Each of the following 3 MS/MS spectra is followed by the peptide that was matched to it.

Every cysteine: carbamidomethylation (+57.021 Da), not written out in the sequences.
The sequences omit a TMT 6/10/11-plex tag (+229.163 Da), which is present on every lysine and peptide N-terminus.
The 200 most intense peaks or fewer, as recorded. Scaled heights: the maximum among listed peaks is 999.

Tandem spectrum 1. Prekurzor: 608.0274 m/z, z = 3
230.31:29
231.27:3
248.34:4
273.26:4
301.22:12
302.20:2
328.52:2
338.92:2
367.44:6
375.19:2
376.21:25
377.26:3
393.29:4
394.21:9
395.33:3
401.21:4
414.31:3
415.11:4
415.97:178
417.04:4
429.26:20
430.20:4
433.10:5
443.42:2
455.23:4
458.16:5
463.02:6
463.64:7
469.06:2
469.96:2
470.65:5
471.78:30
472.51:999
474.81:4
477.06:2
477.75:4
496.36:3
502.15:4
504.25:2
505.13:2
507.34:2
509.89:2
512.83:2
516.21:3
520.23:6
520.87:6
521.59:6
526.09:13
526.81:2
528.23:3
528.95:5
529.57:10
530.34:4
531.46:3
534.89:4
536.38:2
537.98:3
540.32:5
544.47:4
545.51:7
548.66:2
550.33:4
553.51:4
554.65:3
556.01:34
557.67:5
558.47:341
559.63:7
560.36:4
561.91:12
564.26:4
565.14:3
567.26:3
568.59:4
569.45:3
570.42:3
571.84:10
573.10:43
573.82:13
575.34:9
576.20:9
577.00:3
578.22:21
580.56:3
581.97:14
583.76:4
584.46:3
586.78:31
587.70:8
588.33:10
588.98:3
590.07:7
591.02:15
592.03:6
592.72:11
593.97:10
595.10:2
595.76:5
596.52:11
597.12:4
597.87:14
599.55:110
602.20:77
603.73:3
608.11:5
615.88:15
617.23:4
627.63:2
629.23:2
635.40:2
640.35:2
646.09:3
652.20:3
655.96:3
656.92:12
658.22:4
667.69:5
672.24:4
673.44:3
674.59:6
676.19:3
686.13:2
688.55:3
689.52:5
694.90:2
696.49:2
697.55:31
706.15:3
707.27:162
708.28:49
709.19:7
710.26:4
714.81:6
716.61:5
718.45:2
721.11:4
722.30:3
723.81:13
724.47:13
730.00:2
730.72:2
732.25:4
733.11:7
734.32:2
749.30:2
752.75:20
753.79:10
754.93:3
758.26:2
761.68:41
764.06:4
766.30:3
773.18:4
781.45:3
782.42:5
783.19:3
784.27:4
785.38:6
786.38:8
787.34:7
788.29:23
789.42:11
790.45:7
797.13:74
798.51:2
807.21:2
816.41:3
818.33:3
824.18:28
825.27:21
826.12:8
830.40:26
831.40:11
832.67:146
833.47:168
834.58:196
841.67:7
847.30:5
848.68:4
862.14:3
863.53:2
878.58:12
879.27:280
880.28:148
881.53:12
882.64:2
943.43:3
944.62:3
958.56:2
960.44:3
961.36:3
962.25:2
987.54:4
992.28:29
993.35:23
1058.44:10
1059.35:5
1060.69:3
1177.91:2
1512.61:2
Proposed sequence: AQYDGDIPKK - 0.99
Modifications: only the fixed ones
Precursor error: -0.1 ppm
Organism: Mus musculus
Explained peaks: 376.21 (y1 +K), 830.40 (y3 +PK), 415.97 (y3++), 472.51 (y4++ +I), 558.47 (y6++ +GD), 697.55 (y8++ +YD), 707.27 (b4), 879.27 (b6 +GD), 992.28 (b7 +I), 602.20 (precursor-H2O+++), 377.26 (y1 isotope), 708.28 (b4 isotope), 831.40 (y3 isotope), 880.28 (b6 isotope), 993.35 (b7 isotope)

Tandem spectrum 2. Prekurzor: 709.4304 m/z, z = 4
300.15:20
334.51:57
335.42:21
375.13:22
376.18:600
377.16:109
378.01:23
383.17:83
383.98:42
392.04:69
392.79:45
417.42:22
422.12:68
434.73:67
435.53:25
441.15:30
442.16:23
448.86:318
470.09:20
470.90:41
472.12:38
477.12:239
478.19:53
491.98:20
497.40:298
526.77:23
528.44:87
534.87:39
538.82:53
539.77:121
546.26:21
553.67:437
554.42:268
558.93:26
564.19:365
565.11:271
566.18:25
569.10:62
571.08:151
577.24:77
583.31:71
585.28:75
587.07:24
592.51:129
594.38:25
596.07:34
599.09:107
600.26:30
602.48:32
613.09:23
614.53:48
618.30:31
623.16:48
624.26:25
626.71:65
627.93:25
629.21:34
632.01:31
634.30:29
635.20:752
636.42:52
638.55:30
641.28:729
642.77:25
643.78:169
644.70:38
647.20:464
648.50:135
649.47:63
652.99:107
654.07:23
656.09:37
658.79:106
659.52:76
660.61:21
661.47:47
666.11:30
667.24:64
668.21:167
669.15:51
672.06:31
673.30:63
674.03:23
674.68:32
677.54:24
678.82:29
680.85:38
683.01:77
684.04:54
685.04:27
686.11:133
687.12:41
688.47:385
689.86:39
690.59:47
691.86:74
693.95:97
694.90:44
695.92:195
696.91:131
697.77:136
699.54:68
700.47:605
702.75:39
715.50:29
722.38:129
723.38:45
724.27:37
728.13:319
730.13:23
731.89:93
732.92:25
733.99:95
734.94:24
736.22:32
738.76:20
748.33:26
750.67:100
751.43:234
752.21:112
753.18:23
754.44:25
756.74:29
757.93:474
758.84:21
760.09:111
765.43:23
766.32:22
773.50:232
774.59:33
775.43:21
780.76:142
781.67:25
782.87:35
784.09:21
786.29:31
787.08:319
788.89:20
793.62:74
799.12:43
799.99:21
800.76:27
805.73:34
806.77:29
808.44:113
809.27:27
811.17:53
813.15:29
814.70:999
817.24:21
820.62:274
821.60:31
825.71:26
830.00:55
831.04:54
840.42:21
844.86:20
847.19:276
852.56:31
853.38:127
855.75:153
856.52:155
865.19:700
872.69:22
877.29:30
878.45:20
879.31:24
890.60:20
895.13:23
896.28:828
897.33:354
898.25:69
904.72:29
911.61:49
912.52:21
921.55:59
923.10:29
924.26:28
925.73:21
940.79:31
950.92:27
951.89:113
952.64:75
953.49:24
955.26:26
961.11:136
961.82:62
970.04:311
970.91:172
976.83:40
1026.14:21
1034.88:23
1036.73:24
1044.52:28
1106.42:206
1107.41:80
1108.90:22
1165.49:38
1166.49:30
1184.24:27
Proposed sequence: QLQSPLPLPTTLPLLSASIASTK - 0.99
Modifications: only the fixed ones
Precursor error: -0.3 ppm
Organism: Mus musculus
Explained peaks: 376.18 (y1 +K), 477.12 (y2 +T), 564.19 (y3 +S), 635.20 (y4 +A), 748.33 (y5 +I), 1106.42 (y9), 658.79 (y11++ +PL), 970.04 (y17++), 599.09 (b3 +QLQ), 686.11 (b4 +S), 896.28 (b6 +PL), 760.09 (b12++), 808.44 (b13++ +P), 961.11 (y17-H2O++), 668.21 (b4-H2O), 553.67 (y9++ or b8++), 865.19 (y15++ or b14++), 377.16 (y1 isotope), 478.19 (y2 isotope), 600.26 (b3 isotope), 669.15 (b4-H2O isotope), 687.12 (b4 isotope), 897.33 (b6 isotope), 1107.41 (y9 isotope)

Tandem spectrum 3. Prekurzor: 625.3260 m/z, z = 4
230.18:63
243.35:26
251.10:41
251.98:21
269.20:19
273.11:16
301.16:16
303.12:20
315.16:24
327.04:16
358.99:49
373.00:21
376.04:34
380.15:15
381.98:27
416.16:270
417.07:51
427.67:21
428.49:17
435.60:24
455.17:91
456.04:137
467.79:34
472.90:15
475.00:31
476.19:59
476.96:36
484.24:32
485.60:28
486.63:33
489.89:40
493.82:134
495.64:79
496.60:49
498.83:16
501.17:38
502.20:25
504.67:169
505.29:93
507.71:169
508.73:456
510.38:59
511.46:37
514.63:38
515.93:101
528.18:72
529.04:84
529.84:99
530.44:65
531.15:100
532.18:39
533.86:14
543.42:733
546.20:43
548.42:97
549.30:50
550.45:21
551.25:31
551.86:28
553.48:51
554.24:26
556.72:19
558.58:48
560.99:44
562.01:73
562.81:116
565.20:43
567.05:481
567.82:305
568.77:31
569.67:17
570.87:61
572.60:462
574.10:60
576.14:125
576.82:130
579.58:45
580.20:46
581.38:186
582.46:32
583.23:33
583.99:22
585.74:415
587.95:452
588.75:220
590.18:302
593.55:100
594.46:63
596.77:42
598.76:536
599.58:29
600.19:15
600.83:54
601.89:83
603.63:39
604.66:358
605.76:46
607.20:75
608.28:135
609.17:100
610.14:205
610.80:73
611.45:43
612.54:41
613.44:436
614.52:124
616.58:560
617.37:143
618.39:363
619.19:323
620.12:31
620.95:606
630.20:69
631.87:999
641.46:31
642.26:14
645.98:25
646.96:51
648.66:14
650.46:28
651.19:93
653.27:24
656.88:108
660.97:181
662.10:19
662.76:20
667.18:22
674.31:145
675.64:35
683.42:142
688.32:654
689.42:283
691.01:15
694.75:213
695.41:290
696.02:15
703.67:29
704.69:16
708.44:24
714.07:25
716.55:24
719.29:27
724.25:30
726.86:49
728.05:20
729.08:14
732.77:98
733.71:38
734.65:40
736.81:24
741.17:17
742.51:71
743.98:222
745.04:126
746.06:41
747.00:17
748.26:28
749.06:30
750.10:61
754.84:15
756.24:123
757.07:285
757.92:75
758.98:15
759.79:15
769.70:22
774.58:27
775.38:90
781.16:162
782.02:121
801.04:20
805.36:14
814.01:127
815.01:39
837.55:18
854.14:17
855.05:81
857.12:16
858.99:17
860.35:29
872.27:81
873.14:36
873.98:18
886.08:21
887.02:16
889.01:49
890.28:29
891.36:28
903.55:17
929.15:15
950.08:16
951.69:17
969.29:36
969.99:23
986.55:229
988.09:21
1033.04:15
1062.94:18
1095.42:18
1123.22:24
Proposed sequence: ANMDKDELHNQNVDLQR - 0.99
Modifications: only the fixed ones
Precursor error: -0.0 ppm
Organism: Mus musculus
Explained peaks: 416.16 (y3 +LQR), 531.15 (y4 +D), 630.20 (y5 +V), 872.27 (y7 +QN), 986.55 (y8 +N), 493.82 (y8++), 683.42 (y11++ +ELH), 456.04 (y11+++), 613.44 (y13+++ +KD), 546.20 (b3 +ANM), 631.87 (b7++), 688.32 (b8++ +L), 757.07 (b9++ +H), 814.01 (b10++ +N), 585.74 (b11+++ +Q), 656.88 (b13+++ +NV), 620.95 (precursor-H2O++++), 417.07 (y3 isotope), 532.18 (y4 isotope), 873.14 (y7 isotope)

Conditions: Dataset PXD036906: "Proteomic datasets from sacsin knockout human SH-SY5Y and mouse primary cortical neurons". Species sampled: Mus musculus. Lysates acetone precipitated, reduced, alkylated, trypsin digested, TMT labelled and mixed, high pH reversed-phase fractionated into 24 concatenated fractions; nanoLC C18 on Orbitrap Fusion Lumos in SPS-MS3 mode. The enzyme used for digestion was trypsin. Acquired with CID fragmentation. MS2 resolution: low (0.5 m/z tolerance).